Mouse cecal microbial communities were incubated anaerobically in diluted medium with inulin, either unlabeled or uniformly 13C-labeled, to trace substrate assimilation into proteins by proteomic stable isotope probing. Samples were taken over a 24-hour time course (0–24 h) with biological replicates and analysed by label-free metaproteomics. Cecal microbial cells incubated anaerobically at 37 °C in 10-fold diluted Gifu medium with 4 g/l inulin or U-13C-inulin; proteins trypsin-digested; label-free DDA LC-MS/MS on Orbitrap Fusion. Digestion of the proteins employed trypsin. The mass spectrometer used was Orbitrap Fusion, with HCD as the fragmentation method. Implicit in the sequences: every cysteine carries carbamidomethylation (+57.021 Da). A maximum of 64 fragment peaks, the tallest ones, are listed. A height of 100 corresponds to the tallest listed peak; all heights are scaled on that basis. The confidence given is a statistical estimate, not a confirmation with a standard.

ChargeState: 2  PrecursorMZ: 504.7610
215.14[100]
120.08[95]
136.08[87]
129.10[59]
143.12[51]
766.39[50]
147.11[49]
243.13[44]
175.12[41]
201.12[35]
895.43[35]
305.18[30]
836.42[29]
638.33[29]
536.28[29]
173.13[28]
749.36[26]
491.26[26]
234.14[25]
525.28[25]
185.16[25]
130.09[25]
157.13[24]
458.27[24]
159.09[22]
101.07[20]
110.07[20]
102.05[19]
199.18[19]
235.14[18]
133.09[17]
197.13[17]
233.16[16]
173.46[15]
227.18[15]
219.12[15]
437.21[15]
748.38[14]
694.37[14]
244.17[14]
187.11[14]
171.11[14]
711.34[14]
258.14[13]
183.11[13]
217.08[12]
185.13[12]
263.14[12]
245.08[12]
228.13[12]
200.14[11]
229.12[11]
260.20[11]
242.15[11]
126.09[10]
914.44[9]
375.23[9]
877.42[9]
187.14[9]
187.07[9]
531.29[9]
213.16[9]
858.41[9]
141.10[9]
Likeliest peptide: LEQFWASK, 99%
Modifications: none
Molecular formula: C48H69N11O13
Precursor mass error: -0.2 ppm
Cleavages seen: 7 of 7
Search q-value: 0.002
Precursor neutral mass: 1007.507 Da
Order taken from the database: none
Annotation:
* 147.11 = y1 +K
* 234.14 = y2 +S
* 305.18 = y3 +A
* 491.26 = y4 +W
* 638.33 = y5 +F
* 766.39 = y6 +Q
* 895.43 = y7 +E
* 243.13 = b2 +LE
* 129.10 = y1-18
* 130.09 = y1-17
* 748.38 = y6-18
* 749.36 = y6-17
* 877.42 = y7-18
* 215.14 = a2
* 101.07 = Q immonium
* 102.05 = E immonium
* 120.08 = F immonium
* 159.09 = W immonium